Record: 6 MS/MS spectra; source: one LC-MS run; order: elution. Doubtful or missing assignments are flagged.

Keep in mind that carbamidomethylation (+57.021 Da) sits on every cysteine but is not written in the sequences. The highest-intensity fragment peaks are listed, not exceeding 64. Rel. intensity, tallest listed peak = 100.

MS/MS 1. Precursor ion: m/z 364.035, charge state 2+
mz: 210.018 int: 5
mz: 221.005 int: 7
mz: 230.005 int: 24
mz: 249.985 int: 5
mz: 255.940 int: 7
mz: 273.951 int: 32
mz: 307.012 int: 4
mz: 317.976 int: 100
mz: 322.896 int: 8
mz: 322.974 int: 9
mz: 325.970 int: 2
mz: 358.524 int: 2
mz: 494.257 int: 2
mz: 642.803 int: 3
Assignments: none made
Possible sequences: no confident match

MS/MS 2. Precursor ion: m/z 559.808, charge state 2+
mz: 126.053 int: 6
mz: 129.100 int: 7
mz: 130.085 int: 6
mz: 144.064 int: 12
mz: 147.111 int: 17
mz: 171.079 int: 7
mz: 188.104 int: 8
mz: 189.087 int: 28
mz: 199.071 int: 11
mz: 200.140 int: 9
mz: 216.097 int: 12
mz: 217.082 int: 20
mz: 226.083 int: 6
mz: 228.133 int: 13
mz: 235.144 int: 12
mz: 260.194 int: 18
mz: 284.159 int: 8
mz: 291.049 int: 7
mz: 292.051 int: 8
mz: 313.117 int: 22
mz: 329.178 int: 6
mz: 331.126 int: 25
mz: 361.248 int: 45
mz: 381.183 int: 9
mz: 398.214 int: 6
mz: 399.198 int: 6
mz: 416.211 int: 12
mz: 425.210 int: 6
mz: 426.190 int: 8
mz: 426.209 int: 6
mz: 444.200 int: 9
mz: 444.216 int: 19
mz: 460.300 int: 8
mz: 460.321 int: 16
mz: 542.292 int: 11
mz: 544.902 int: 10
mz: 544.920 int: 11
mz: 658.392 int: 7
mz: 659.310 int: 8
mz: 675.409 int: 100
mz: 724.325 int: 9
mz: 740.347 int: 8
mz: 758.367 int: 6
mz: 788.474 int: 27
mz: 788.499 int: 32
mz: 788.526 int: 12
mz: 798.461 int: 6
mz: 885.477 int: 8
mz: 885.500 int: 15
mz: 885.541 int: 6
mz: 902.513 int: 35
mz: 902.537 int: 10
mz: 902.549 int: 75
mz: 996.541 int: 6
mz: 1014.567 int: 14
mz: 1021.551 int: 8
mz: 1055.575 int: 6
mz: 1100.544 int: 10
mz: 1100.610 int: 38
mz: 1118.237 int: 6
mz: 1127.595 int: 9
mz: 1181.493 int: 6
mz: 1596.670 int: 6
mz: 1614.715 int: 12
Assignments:
  147.111 y1 +K
  260.194 y2 +L
  361.248 y3 +T
  460.321 y4 +V
  675.409 y6 +NT
  788.499 y7 +L
  902.537 y8 +N
  217.082 b2 +DT
  331.126 b3 +N
  444.216 b4 +L
  659.310 b6 +NT
  758.367 b7 +V
  130.085 y1-NH3
  658.392 y6-NH3
  885.500 y8-NH3
  199.071 b2-H2O
  313.117 b3-H2O
  426.190 b4-H2O
  740.347 b7-H2O
  189.087 a2
Possible sequences:
  DTNLNTVTLK - 95%
Modifications: none
Molecular formula: C47H83N13O18
Calculated monoisotopic mass: 1117.5979 Da
Backbone bonds with an ion: 7 of 9

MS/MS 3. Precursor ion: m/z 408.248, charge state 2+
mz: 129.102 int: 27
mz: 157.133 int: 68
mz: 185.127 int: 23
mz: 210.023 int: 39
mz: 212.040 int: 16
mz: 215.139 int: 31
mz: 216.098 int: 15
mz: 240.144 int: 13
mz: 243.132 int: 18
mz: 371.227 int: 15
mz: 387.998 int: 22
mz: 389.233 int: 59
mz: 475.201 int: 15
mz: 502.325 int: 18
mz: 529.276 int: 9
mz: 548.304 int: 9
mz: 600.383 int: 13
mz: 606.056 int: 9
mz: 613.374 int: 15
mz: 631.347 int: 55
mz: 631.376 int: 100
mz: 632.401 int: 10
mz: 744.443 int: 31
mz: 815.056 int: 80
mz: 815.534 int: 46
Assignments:
  389.233 y3 +LEK
  502.325 y4 +I
  631.376 y5 +E
  744.443 y6 +L
  185.127 b2 +AL
  129.102 y1-H2O
  371.227 y3-H2O
  157.133 a2
  215.139 internal LE-CO
  243.132 internal LE
Possible sequences:
  ALEILEK - 70%

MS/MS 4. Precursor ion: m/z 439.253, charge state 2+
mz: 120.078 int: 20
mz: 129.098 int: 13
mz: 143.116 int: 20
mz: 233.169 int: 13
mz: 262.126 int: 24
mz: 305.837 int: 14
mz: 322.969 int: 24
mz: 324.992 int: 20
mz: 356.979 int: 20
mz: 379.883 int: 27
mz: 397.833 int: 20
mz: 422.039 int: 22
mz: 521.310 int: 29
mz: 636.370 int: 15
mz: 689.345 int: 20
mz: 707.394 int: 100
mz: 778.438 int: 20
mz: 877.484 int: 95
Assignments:
  521.310 y4
  707.394 y5 +W
  778.438 y6 +A
  143.116 a2
  120.078 immonium F
Possible sequences:
  VAWINFK - 70%

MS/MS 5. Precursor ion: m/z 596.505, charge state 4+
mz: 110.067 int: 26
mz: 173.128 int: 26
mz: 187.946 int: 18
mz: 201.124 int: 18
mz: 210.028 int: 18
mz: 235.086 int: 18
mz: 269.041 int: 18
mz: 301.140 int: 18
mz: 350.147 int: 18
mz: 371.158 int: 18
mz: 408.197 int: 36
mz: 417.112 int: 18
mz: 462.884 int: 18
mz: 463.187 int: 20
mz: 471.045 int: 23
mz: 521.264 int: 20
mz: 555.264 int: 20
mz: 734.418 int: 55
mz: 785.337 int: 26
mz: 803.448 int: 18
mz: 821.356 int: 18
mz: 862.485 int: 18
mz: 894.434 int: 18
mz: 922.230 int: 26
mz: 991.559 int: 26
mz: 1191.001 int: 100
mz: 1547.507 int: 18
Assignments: none made
Possible sequences: no confident match

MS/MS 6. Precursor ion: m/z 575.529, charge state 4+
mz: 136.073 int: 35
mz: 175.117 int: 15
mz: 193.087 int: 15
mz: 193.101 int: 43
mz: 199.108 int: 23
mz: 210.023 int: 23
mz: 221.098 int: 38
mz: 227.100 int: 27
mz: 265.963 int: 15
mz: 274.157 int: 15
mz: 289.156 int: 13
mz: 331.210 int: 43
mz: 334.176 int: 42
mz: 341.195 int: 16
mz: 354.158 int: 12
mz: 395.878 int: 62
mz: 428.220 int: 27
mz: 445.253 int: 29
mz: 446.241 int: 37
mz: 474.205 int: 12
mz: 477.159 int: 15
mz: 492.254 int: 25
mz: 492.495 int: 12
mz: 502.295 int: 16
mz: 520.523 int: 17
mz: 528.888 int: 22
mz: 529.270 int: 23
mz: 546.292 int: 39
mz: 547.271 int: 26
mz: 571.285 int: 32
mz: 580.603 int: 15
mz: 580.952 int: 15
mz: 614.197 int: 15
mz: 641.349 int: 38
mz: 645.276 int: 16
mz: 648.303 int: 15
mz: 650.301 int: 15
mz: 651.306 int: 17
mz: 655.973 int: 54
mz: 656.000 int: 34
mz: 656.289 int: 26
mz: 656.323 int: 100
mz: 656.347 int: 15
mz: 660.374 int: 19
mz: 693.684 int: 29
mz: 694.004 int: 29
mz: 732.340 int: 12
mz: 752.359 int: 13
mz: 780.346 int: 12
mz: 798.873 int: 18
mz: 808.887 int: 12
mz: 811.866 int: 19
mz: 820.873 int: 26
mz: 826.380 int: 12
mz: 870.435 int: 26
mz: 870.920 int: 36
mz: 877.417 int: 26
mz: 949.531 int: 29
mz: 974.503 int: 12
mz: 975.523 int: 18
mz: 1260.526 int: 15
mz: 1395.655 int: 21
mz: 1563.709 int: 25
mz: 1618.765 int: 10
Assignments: none made
Possible sequences: none found

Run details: The proteins were cleaved with trypsin.